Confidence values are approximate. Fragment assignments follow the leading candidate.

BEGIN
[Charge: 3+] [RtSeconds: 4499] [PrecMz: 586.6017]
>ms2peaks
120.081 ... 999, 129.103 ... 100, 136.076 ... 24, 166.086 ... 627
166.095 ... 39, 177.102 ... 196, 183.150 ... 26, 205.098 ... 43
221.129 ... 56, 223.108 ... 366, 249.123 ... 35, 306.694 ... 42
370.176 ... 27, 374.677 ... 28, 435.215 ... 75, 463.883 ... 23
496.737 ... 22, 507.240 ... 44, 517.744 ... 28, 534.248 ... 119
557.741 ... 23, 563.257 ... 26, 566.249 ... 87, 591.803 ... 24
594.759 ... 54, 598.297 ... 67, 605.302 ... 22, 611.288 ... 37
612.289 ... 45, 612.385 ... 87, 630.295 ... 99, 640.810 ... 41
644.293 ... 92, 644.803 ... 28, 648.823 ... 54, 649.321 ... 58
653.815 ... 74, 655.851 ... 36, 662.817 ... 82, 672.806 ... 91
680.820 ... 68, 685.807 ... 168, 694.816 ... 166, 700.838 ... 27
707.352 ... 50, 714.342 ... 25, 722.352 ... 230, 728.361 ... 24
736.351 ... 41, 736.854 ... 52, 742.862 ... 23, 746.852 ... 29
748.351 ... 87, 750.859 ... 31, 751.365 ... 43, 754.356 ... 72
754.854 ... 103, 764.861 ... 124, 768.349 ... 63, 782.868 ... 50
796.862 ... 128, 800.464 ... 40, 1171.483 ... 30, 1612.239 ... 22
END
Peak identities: 120.081 [Imm-F], 166.086 [y1], 205.098 [y2-H2O], 221.129 [int TF-CO], 223.108 [y2], 249.123 [int TF], 370.176 [y3], 435.215 [b8(2+)], 557.741 [b10-NH3(2+)], 566.249 [b10(2+)], 594.759 [b11(2+)], 598.297 [b6], 644.293 [b12(2+)], 685.807 [b13-H2O(2+)], 694.816 [b13(2+)], 768.349 [b14(2+)], 796.862 [b15(2+)], 1171.483 [b11-NH3]
Peptide: DSAARPRDM[+15.9949]DGVTFGF
Conf.: high
Molecular formula: C74H112N22O26S
Theoretical neutral mass: 1756.7839 Da
Mass error: -0.3 ppm
Backbone bonds with an ion: 8 of 15
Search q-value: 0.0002
Measured neutral mass: 1756.783 Da
Stretches of unproven order: D1-P6, R7-D8, M9-D10

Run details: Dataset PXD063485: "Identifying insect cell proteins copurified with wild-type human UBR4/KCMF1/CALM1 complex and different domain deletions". Sampled organism(s): Trichoplusia ni. Experimental condition: strain: High Five cells; material: purified recombinant human UBR4/KCMF1/CALM1 complex with copurified insect proteins; extract: HisTrap affinity and size-exclusion purification. Proteins were cut into peptides with Asp-N. Setup: Orbitrap Exploris 480, HCD.